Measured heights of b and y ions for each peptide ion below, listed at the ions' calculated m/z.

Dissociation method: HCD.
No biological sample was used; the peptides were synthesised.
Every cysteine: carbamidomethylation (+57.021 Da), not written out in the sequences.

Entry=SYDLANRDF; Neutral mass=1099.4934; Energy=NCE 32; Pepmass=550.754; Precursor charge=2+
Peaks
166.086:9% = y1
251.103:22% = b2
366.130:42% = b3
437.214:5% = y3
551.257:21% = y4
622.294:60% = y5
735.378:48% = y6
850.405:100% = y7

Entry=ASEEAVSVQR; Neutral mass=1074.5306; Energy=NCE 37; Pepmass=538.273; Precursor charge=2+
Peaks
159.076:20% = b2
175.119:82% = y1
288.119:8% = b3
303.178:20% = y2
402.246:11% = y3
417.162:11% = b4
489.278:100% = y4
588.346:77% = y5
659.383:93% = y6
788.426:76% = y7
917.469:28% = y8

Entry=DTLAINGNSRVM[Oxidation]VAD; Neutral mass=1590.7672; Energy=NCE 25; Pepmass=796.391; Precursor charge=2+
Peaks
217.082:12% = b2
304.150:10% = y3
330.166:47% = b3
401.203:100% = b4
451.186:8% = y4
514.287:32% = b5
571.302:8% = b11++
644.819:17% = b12++
694.354:13% = b13++
729.872:19% = b14++
964.452:25% = y9
1042.528:11% = b10
1078.495:91% = y10
1191.579:37% = y11
1262.616:27% = y12

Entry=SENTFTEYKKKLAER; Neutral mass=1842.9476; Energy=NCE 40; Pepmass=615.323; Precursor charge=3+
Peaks
175.119:100% = y1
188.103:17% = y3++
217.082:49% = b2
304.162:7% = y2
331.125:6% = b3
372.740:3% = y6++
375.199:19% = y3
432.173:3% = b4
436.787:7% = y7++
488.283:49% = y4
518.319:16% = y8++
582.840:6% = y9++
616.378:80% = y5
633.364:18% = y10++
706.898:13% = y11++
744.473:62% = y6
757.422:6% = y12++
814.444:7% = y13++
872.568:33% = y7
1035.631:27% = y8
1164.674:13% = y9
1265.721:17% = y10

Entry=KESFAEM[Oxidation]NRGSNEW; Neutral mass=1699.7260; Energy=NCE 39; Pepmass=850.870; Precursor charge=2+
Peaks
205.097:50% = y1
258.145:100% = b2
334.140:6% = y2
345.177:44% = b3
448.183:6% = y3
492.245:11% = b4
563.282:17% = b5
684.304:11% = b12++
692.325:11% = b6
748.337:28% = y6
862.380:61% = y7
1009.416:17% = y8
1138.458:11% = y9
1209.495:22% = y10
1443.596:6% = y12

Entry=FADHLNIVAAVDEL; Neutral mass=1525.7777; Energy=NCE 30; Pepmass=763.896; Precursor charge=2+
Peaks
132.102:14% = y1
261.145:17% = y2
376.171:24% = y3
406.208:7% = b7++
455.743:26% = b8++
471.199:12% = b4
475.240:8% = y4
491.261:57% = b9++
526.780:25% = b10++
546.277:4% = y5
584.283:29% = b5
617.314:3% = y6
633.828:3% = b12++
698.326:48% = b6
716.383:2% = y7
811.410:92% = b7
910.478:84% = b8
981.515:86% = b9
1052.552:100% = b10
1151.621:26% = b11
1266.648:19% = b12
1395.690:6% = b13

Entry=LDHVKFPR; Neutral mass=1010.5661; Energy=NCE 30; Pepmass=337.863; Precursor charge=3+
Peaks
136.589:3% = y2++
175.119:43% = y1
210.124:2% = y3++
229.118:3% = b2
272.172:71% = y2
274.171:2% = y4++
366.177:22% = b3
392.235:45% = y6++
419.240:48% = y3
449.748:43% = y7++
465.246:3% = b4
547.335:100% = y4
646.404:83% = y5

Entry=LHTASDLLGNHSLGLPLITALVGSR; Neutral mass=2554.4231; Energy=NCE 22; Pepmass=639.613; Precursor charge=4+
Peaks
251.150:3% = b2
262.151:7% = y2
301.685:1% = y6++
319.172:53% = y3
352.208:20% = y7++
408.751:7% = y8++
418.241:50% = y4
513.819:11% = y10++
531.325:47% = y5
542.958:33% = b16+++
580.653:11% = b17+++
602.362:31% = y6
618.348:27% = b18+++
652.030:41% = b19+++
675.709:14% = b20+++
680.354:1% = b13++
703.410:54% = y7
708.865:11% = b14++
713.404:33% = b21+++
746.427:20% = b22+++
765.407:93% = b15++
813.934:7% = b16++
816.494:10% = y8
870.476:100% = b17++
927.018:31% = b18++
977.541:6% = b19++
1013.060:11% = b20++
1069.602:6% = b21++

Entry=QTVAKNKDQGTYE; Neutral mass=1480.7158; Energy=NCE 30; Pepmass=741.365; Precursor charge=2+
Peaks
230.114:85% = b2
311.124:100% = y2
329.182:26% = b3
597.251:26% = y5
626.812:37% = y11++
677.336:26% = y12++
840.373:33% = y7
885.479:22% = b8
954.416:59% = y8
1082.511:59% = y9
1153.548:96% = y10
1252.617:52% = y11

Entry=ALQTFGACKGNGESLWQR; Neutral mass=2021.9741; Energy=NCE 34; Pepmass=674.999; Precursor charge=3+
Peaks
175.119:60% = y1
185.128:30% = b2
245.132:5% = y3++
303.178:20% = y2
313.187:12% = b3
414.235:13% = b4
489.257:36% = y3
587.802:21% = y10++
602.341:16% = y4
667.817:26% = y11++
689.362:49% = b7
703.336:9% = y12++
731.846:43% = y13++
805.381:41% = y14++
818.416:13% = y6
855.904:37% = y15++
875.437:35% = y7
919.934:8% = y16++
989.480:26% = y8
1046.501:100% = y9
1174.596:20% = y10
1334.627:14% = y11
1462.686:8% = y13

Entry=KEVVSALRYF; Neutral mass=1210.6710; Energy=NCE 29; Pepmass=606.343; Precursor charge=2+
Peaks
166.086:5% = y1
258.145:22% = b2
329.150:6% = y2
357.213:41% = b3
442.272:13% = b8++
456.282:27% = b4
485.251:8% = y3
523.803:12% = b9++
543.314:5% = b5
598.335:35% = y4
614.351:5% = b6
669.372:23% = y5
727.435:3% = b7
756.404:100% = y6
855.472:81% = y7
883.536:3% = b8
954.541:99% = y8
1083.583:72% = y9

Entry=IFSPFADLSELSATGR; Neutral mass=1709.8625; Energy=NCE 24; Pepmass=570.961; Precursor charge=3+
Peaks
175.119:2% = y1
232.140:2% = y2
261.160:41% = b2
302.674:5% = y6++
333.188:7% = y3
348.192:14% = b3
367.196:2% = y7++
404.225:33% = y4
410.712:2% = y8++
467.254:2% = y9++
491.257:100% = y5
592.313:5% = b5
604.341:41% = y6
633.820:1% = y12++
663.350:10% = b6
682.346:22% = y13++
725.862:31% = y14++
733.384:16% = y7
778.377:25% = b7
820.416:20% = y8
891.461:11% = b8
933.500:3% = y9
978.493:3% = b9
1048.527:5% = y10
1107.536:26% = b10
1119.564:3% = y11
1220.620:2% = b11